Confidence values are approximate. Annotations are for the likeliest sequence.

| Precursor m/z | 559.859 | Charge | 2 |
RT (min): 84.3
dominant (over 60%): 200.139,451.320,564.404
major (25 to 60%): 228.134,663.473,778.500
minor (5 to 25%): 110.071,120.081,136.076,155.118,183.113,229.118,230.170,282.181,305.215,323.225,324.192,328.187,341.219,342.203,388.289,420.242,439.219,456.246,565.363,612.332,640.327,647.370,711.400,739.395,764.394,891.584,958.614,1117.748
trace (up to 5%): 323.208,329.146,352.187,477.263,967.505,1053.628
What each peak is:
y1 +K(tmtpro)	451.320
y2 +I	564.404
y3 +V	663.473
y4 +D	778.500
y5 +L	891.584
b2 +NL	228.134
b3 +L	341.219
b4 +D	456.246
b3-H2O	323.208
b3-NH3	324.192
b4-NH3	439.219
a2	200.139
LD internal	229.118
LDV internal	328.187
LLD internal	342.203
cleaved tag	305.215
Best candidate: NLLDVIK(tmtpro)
Probability correct: 98%
Also possible: n/a
Modified residues: a TMTpro tag on K7
Elemental formula: C45[13C]7H92N10[15N]2O14
Calculated monoisotopic mass: 1117.7032 Da
Cleavages seen: 5 of 6
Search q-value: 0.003
Precursor neutral mass: 1117.703 Da
Residues the ladder does not order: N1-L2

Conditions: The biological material was derived from Rattus norvegicus. Sample conditions: material: hippocampus; time: young adult (8 weeks old at start); tmt mix: ethanol gavage and water gavage rats; fraction: 3. Enzymatic digestion was performed using trypsin. Recorded on Q Exactive HF.